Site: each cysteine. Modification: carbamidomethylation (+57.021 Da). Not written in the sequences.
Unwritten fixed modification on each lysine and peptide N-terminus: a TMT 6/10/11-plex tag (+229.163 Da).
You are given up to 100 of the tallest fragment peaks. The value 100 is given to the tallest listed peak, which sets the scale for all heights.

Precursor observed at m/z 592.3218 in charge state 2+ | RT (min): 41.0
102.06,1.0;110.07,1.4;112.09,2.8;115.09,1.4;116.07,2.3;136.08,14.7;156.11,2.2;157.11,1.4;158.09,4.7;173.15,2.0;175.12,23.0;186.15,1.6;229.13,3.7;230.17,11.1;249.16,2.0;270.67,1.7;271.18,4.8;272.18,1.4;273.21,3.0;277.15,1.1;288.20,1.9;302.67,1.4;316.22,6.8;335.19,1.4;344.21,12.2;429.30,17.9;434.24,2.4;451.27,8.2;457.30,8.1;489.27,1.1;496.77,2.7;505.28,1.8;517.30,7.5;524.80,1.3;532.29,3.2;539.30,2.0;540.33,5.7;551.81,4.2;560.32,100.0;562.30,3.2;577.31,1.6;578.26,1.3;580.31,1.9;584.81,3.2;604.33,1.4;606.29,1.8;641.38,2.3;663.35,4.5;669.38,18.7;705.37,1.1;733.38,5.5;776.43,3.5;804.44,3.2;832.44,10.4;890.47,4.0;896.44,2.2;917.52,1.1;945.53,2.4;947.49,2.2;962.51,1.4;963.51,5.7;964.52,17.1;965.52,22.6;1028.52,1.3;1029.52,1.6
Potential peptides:
* NIM[Oxidation]EYLR (prob. 99%)
PTMs: oxidation on M3 | Chemical formula: C49[13C]4H87N12[15N]O15S | Calculated mass: 1182.6270 Da | Precursor error: +1.7 ppm | Observed mass: 1182.629 Da | Residues the ladder does not order: none
Explained peaks: [(175.12, "y1"), (288.20, "y2"), (451.27, "y3"), (580.31, "y4"), (344.21, "b1"), (457.30, "b2"), (604.33, "b3"), (733.38, "b4"), (896.44, "b5"), (157.11, "y1-H2O"), (158.09, "y1-NH3"), (271.18, "y2-NH3"), (434.24, "y3-NH3"), (562.30, "y4-H2O"), (663.35, "y5-CH4SO"), (776.43, "y6-CH4SO"), (540.33, "b3-CH4SO"), (669.38, "b4-CH4SO"), (832.44, "b5-CH4SO"), (945.53, "b6-CH4SO"), (316.22, "a1"), (429.30, "a2"), (560.32, "prec-CH4SO 2+"), (102.06, "immonium E"), (112.09, "immonium R-NH3"), (136.08, "immonium Y"), (230.17, "intact tag")]

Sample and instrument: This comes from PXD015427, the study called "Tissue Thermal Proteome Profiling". Species: Rattus norvegicus. For digestion, trypsin was used. Precursors were fragmented using HCD; instrument: Q Exactive.